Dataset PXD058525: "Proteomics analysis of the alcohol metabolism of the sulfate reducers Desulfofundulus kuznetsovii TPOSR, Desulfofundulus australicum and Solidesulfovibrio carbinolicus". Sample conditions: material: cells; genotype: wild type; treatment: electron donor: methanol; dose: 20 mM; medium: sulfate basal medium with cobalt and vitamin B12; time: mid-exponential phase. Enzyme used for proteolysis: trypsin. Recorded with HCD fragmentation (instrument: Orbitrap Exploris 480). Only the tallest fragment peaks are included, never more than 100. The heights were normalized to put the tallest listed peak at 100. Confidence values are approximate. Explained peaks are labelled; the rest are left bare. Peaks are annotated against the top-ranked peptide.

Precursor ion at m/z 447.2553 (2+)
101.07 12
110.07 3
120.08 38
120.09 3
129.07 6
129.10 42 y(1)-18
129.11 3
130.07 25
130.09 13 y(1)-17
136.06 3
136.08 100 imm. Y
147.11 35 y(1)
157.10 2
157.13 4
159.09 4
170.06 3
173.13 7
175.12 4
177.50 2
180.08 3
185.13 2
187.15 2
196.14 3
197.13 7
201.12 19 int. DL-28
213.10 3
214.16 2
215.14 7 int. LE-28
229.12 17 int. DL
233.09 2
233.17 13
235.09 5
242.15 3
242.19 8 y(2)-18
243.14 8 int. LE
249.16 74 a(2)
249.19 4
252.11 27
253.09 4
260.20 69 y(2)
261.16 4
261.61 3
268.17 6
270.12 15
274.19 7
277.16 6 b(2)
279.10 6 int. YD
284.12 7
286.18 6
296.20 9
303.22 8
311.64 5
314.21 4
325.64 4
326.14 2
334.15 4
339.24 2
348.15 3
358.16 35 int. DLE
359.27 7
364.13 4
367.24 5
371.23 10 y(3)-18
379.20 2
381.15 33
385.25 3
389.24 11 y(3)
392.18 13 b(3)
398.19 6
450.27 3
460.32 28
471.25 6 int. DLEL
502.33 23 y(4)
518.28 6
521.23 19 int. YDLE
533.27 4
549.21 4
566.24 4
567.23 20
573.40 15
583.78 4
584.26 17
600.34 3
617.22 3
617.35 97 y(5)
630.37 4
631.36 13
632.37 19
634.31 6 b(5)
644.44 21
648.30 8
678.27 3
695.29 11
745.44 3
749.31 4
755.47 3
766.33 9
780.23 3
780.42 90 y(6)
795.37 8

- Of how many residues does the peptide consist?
  It has 7 residues.

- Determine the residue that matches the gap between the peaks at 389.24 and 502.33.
  Spacing 113.09 -> leucine or isoleucine (L/I), residue mass 113.08.

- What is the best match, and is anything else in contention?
  LYDLELK
Assignment confidence: 99%
Looks chimeric with: NHEWQALTVLK, charge 3, m/z 446.91; its peaks: b(2) 252.11, y(3) 359.27, b(3) 381.15, y(4) 460.32, b(4) 567.23, y(5) 573.40, y(6) 644.44, b(5) 695.29, b(6) 766.33